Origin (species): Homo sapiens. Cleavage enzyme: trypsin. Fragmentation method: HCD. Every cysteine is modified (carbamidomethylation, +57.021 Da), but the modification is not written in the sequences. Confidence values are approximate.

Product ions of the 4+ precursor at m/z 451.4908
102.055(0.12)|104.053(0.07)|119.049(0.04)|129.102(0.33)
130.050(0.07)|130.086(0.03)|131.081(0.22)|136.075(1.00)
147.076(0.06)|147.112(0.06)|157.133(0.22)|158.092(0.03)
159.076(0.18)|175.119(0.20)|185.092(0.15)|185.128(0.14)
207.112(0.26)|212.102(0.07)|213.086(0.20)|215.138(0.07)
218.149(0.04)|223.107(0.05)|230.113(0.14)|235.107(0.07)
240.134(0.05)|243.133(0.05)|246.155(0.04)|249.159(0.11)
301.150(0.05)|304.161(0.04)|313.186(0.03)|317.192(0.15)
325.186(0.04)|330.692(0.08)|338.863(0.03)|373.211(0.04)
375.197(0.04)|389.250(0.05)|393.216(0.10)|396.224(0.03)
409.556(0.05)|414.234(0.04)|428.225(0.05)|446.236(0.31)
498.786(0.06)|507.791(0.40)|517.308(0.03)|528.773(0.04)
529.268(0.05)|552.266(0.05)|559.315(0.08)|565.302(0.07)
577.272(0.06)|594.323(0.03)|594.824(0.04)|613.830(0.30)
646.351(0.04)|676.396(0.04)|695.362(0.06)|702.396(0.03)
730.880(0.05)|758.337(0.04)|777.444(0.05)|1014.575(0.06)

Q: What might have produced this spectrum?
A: LASAAYPDPSKQKPMAK
Est. probability: 99%

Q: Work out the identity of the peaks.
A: {"104.053": "immonium M", "129.102": "y1-18", "130.086": "y1-17", "131.081": "int AS-28", "136.075": "immonium Y", "147.112": "y1", "157.133": "a2", "159.076": "int AS", "185.092": "int PS", "185.128": "b2", "207.112": "int AY-28", "212.102": "int ASA-18", "213.086": "int PD", "218.149": "y2", "230.113": "int ASA", "235.107": "int AY", "301.150": "int ASAA", "313.186": "int PSK", "325.186": "b4-18", "338.863": "y9^3", "396.224": "b5-18", "409.556": "y11^3", "414.234": "b5", "498.786": "y9-18^2", "507.791": "y9^2", "529.268": "b15^3", "565.302": "y10^2", "613.830": "y11^2", "695.362": "y12^2", "702.396": "y6", "730.880": "y13^2", "1014.575": "y9"}